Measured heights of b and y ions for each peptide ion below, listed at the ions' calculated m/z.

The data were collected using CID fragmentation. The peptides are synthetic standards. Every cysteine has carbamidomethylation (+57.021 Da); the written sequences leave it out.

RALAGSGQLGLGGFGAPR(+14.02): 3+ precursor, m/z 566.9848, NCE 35
643.3542|100.0 [b14++]
541.3093|71.0 [b12++]
414.2459|68.0 [y4]
512.7985|64.0 [b11++]
675.3573|62.0 [y7]
671.8649|49.0 [b15++]
707.3835|49.0 [b16++]
618.3358|40.0 [y6]
561.3143|34.0 [y5]
286.1874|33.0 [y2]
357.2245|27.0 [y3]
456.2565|17.0 [b10++]
427.7458|11.0 [b9++]
845.4628|11.0 [y9]
423.2350|8.0 [y9++]
911.5057|8.0 [b10]
741.4002|7.0 [b8]
371.2037|6.0 [b8++]
788.4413|6.0 [y8]
854.4843|6.0 [b9]
394.7243|5.0 [y8++]
479.7771|5.0 [y10++]
556.3202|5.0 [b6]
543.8063|3.0 [y11++]
736.4044|3.0 [y16++]
189.1346|2.0 [y1]
281.1608|2.0 [y5++]
338.1823|2.0 [y7++]
341.2296|2.0 [b3]
679.8624|2.0 [y15++]
755.9099|2.0 [b17++]
1024.5898|2.0 [b11]
412.2667|1.0 [b4]
469.2881|1.0 [b5]
613.3416|1.0 [b7]
771.9230|1.0 [y17++]
1138.6327|1.0 [b13]

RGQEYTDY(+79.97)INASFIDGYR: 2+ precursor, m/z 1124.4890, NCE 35
850.3690|100.0 [b7]
395.2037|68.0 [y3]
1853.7742|65.0 [b15]
1398.6090|60.0 [y11]
857.4152|20.0 [y7]
1093.3987|20.0 [b8]
1391.5627|20.0 [b11]
1042.4952|18.0 [y9]
770.3832|15.0 [y6]
471.2310|14.0 [b4]
928.4523|14.0 [y8]
1206.4827|14.0 [b9]
634.2944|13.0 [b5]
1614.6836|11.0 [y13]
1320.5256|9.0 [b10]
1777.7469|9.0 [y14]
623.3148|8.0 [y5]
1738.7472|8.0 [b14]
510.2307|7.0 [y4]
1155.5793|7.0 [y10]
1513.6359|6.0 [y12]
735.3420|5.0 [b6]
1625.6632|5.0 [b13]
1037.4331|4.0 [b17++]
1478.5947|4.0 [b12]
807.8454|3.0 [y13++]
869.8773|3.0 [b14++]
1017.9277|3.0 [y16++]
1046.4384|3.0 [y17++]
338.1823|2.0 [y2]
342.1884|2.0 [b3]
603.7450|2.0 [b9++]
696.2850|2.0 [b11++]
889.3771|1.0 [y14++]
927.3907|1.0 [b15++]
1906.7896|1.0 [y15]

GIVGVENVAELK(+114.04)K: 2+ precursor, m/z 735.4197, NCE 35
1044.5684|100.0 [y8]
650.3670|95.0 [y11++]
702.4145|93.0 [y5]
915.5258|55.0 [y7]
600.8328|47.0 [y10++]
631.3774|44.0 [y4]
502.3347|39.0 [y3]
1200.6583|39.0 [y10]
1323.7267|27.0 [b12]
389.2507|26.0 [y2]
801.4828|23.0 [y6]
768.4250|20.0 [b8]
968.5048|16.0 [b10]
426.2711|15.0 [b5]
327.2027|13.0 [b4]
839.4622|13.0 [b9]
1081.5887|13.0 [b11]
1143.6368|13.0 [y9]
555.3137|10.0 [b6]
669.3566|8.0 [b7]
572.3220|7.0 [y9++]
706.9090|6.0 [y12++]
1299.7267|5.0 [y11]
270.1812|4.0 [b3]
522.7878|4.0 [y8++]
662.3670|1.0 [b12++]

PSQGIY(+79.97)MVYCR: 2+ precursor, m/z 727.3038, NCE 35
971.3515|100.0 [y6]
1141.4570|96.0 [y8]
498.2129|75.0 [y3]
678.7775|41.0 [y10++]
635.2614|35.0 [y9++]
956.3947|31.0 [b8]
597.2814|26.0 [y4]
335.1496|20.0 [y2]
1084.4355|19.0 [y7]
483.2562|15.0 [b5]
313.1506|13.0 [b3]
1119.4580|12.0 [b9]
1279.4888|10.0 [b10]
857.3263|9.0 [b7]
370.1721|8.0 [b4]
571.2321|6.0 [y8++]
1356.5476|6.0 [y10]
542.7214|5.0 [y7++]
486.1794|2.0 [y6++]

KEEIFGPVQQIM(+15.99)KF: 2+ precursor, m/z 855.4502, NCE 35
1063.5604|100.0 [y9]
1210.6289|72.7 [y10]
1269.6837|54.5 [b11]
647.3399|45.5 [b5]
772.9107|40.9 [b13++]
900.4825|40.9 [b8]
1006.5390|40.9 [y8]
1416.7191|31.8 [b12]
704.3614|27.3 [b6]
1156.5997|27.3 [b10]
500.2715|22.7 [b4]
791.4027|22.7 [y13++]
1028.5411|22.7 [b9]
441.2166|18.2 [y3]
810.4178|18.2 [y6]
1323.7130|18.2 [y11]
294.1812|13.6 [y2]
682.3593|13.6 [y5]
1452.7555|13.6 [y12]
387.1874|9.1 [b3]
554.3007|9.1 [y4]
708.8632|9.1 [b12++]
1581.7981|9.1 [y13]
258.1448|4.5 [b2]
578.8035|4.5 [b10++]
605.8181|4.5 [y10++]
662.3601|4.5 [y11++]

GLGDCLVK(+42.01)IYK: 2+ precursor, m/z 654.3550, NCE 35
540.7916|100.0 [y8++]
593.3657|79.0 [y4]
569.3022|66.0 [y9++]
692.4341|48.0 [y5]
965.5488|47.0 [y7]
998.5339|46.0 [b9]
1137.5973|43.0 [y9]
1161.5973|38.0 [b10]
715.3444|35.0 [b7]
423.2602|34.0 [y3]
310.1761|33.0 [y2]
625.8443|31.0 [y10++]
343.1612|27.0 [b4]
805.5182|27.0 [y6]
885.4499|24.0 [b8]
616.2759|21.0 [b6]
483.2781|14.0 [y7++]
1080.5758|10.0 [y8]
503.1919|9.0 [b5]
228.1343|6.0 [b3]
581.3022|6.0 [b10++]
443.2286|5.0 [b8++]
499.7706|2.0 [b9++]

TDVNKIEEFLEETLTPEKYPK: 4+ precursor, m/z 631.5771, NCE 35
769.7421|100.0 [y19+++]
667.8455|32.0 [y11++]
736.7194|26.0 [y18+++]
724.3876|21.0 [y12++]
808.0845|19.0 [y20+++]
862.4669|17.0 [y7]
797.9218|15.0 [y13++]
603.3243|13.0 [y10++]
926.9644|9.0 [y15++]
217.0819|6.0 [b2]
538.8030|6.0 [y9++]
595.3086|6.0 [b10++]
761.4192|6.0 [y6]
532.2836|5.0 [y13+++]
929.4575|5.0 [b8]
983.5064|5.0 [y16++]
431.7371|4.0 [y7++]
1076.5259|4.0 [b9]
381.2133|3.0 [y6++]
483.2608|3.0 [y12+++]
558.2882|3.0 [b5]
659.8299|3.0 [b11++]
698.7050|3.0 [y17+++]
800.4149|3.0 [b7]
400.7111|2.0 [b7++]
465.2324|2.0 [b8++]
535.3239|2.0 [y4]
671.3723|2.0 [b6]
760.7142|2.0 [b19+++]
930.4673|2.0 [b16++]
488.2791|1.0 [y8++]
575.2978|1.0 [y14+++]
618.3120|1.0 [y15+++]
774.8751|1.0 [b13++]
881.9409|1.0 [b15++]
1047.5540|1.0 [y17++]

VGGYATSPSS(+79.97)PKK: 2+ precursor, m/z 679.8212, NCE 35
630.2870|100.0 [y12++]
911.4234|13.0 [y8]
723.3437|12.0 [y6]
810.3757|12.0 [y7]
982.4605|8.0 [y9]
573.2656|6.0 [y10++]
601.7763|6.0 [y11++]
372.2605|4.0 [y3]
448.2191|3.0 [b5]
606.7684|3.0 [b12++]
626.2909|3.0 [y5]
636.2988|3.0 [b7]
377.1819|2.0 [b4]
549.2667|2.0 [b6]
539.2589|1.0 [y4]
733.3515|1.0 [b8]
1212.5297|1.0 [b12]

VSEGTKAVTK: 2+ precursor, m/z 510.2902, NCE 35
460.7560|100.0 [y9++]
704.4301|32.0 [y7]
417.2400|28.0 [y8++]
833.4727|23.0 [y8]
418.2660|13.0 [y4]
772.4199|13.0 [b8]
873.4677|12.0 [b9]
920.5048|9.0 [y9]
248.1605|8.0 [y2]
352.7187|7.0 [y7++]
546.3610|7.0 [y5]
647.4086|6.0 [y6]
187.1077|5.0 [b2]
673.3515|4.0 [b7]
347.2289|3.0 [y3]
316.1503|2.0 [b3]
437.2375|2.0 [b9++]
474.2195|2.0 [b5]
602.3144|2.0 [b6]
147.1128|1.0 [y1]
273.6841|1.0 [y5++]
373.1718|1.0 [b4]

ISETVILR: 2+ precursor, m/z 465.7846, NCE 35
401.2871|100.0 [y3]
730.4457|78.1 [y6]
530.2820|65.6 [b5]
201.1234|56.2 [b2]
601.4032|50.0 [y5]
500.3555|34.4 [y4]
817.4778|34.4 [y7]
175.1190|31.2 [y1]
288.2030|31.2 [y2]
431.2137|21.9 [b4]
409.2425|12.5 [y7++]
643.3661|12.5 [b6]
756.4502|12.5 [b7]
330.1660|9.4 [b3]
365.7265|9.4 [y6++]
250.6814|3.1 [y4++]
301.2052|3.1 [y5++]

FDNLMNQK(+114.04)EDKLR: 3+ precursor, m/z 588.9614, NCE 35
751.8908|100.0 [y11++]
638.3273|99.0 [y9++]
809.4043|60.0 [y12++]
572.8071|40.0 [y8++]
694.8694|33.0 [y10++]
263.1026|17.0 [b2]
377.1456|13.0 [b3]
490.2296|12.0 [b4]
416.2980|7.0 [y3]
531.3250|7.0 [y4]
515.7856|6.0 [y7++]
553.2584|5.0 [b8++]
621.2701|5.0 [b5]
451.7563|4.0 [y6++]
660.3675|4.0 [y5]
675.2932|3.0 [b10++]
735.3130|3.0 [b6]
288.2030|2.0 [y2]
330.6874|2.0 [y5++]
617.7797|2.0 [b9++]
1030.5640|2.0 [y7]
175.1190|1.0 [y1]
795.8827|1.0 [b12++]

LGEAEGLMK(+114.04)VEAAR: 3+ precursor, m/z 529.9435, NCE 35
545.3042|100.0 [y5]
737.8696|97.0 [y13++]
709.3588|82.0 [y12++]
446.2358|75.0 [y4]
644.8375|62.0 [y11++]
394.2247|48.0 [y6++]
459.7449|39.0 [y7++]
317.1932|33.0 [y3]
609.3190|28.0 [y10++]
670.3406|28.0 [b7]
801.3811|20.0 [b8]
500.2351|16.0 [b5]
544.7977|15.0 [y9++]
671.8372|14.0 [b12++]
516.2869|13.0 [y8++]
300.1554|12.0 [b3]
636.3187|12.0 [b11++]
171.1128|11.0 [b2]
371.1925|11.0 [b4]
787.4421|9.0 [y6]
175.1190|8.0 [y1]
246.1561|8.0 [y2]
571.7974|6.0 [b10++]
918.4825|5.0 [y7]
707.3558|4.0 [b13++]
273.1557|3.0 [y5++]
522.2631|3.0 [b9++]
557.2566|3.0 [b6]
1043.5190|3.0 [b9]
1088.5881|1.0 [y9]

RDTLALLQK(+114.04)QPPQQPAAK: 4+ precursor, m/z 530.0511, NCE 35
418.7349|100.0 [y8++]
641.3673|54.0 [b10++]
670.3882|53.0 [b6]
642.3569|48.0 [y6]
603.8331|45.0 [y10++]
667.8624|43.0 [y11++]
392.2398|32.0 [b7++]
724.4044|31.0 [y12++]
557.3042|29.0 [b5]
483.2720|26.0 [y12+++]
520.9667|25.0 [y13+++]
386.2398|12.0 [y4]
335.6978|11.0 [b6++]
783.4723|11.0 [b7]
836.4625|11.0 [y8]
486.2671|10.0 [b4]
577.9882|9.0 [b14+++]
739.4097|9.0 [y7]
427.9140|8.0 [b10+++]
514.2984|8.0 [y5]
780.9465|8.0 [y13++]
445.5774|7.0 [y11+++]
911.5309|7.0 [b8]
482.7642|6.0 [y9++]
456.2691|5.0 [b8++]
492.6158|5.0 [b12+++]
577.3380|5.0 [b9++]
460.2649|4.0 [b11+++]
657.6972|4.0 [b17+++]
279.1557|2.0 [b5++]
370.2085|2.0 [y7++]
373.1830|2.0 [b3]
385.2278|2.0 [b9+++]
402.8912|2.0 [y10+++]
544.6458|2.0 [y14+++]
816.4650|2.0 [y14++]
321.6821|1.0 [y6++]
689.8937|1.0 [b11++]
802.4493|1.0 [b13++]
866.4786|1.0 [b14++]

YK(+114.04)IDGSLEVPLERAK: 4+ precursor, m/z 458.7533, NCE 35
471.2744|100.0 [y8++]
406.2085|45.0 [b2]
527.8164|42.0 [y9++]
357.2189|41.0 [y6++]
352.2133|37.0 [y9+++]
599.8431|19.0 [y11++]
381.2240|13.0 [y10+++]
778.3730|13.0 [b6]
389.6901|10.0 [b6++]
446.2322|10.0 [b7++]
476.2682|9.0 [y13+++]
317.6634|8.0 [b4++]
657.3566|8.0 [y12++]
713.4304|8.0 [y6]
438.5735|6.0 [y12+++]
634.3195|6.0 [b4]
400.2312|5.0 [y11+++]
503.2936|4.0 [y4]
510.7535|4.0 [b8++]
571.3324|4.0 [y10++]
616.3777|4.0 [y5]
691.3409|4.0 [b5]
271.5045|3.0 [y7+++]
308.6925|3.0 [y5++]
346.1741|3.0 [b5++]
519.2925|3.0 [b3]
556.9808|3.0 [y14+++]
560.2877|3.0 [b9++]
260.1499|2.0 [b3++]
314.5187|2.0 [y8+++]
374.2510|2.0 [y3]
203.6079|1.0 [b2++]
562.6334|1.0 [b14+++]
665.3561|1.0 [b11++]
891.4570|1.0 [b7]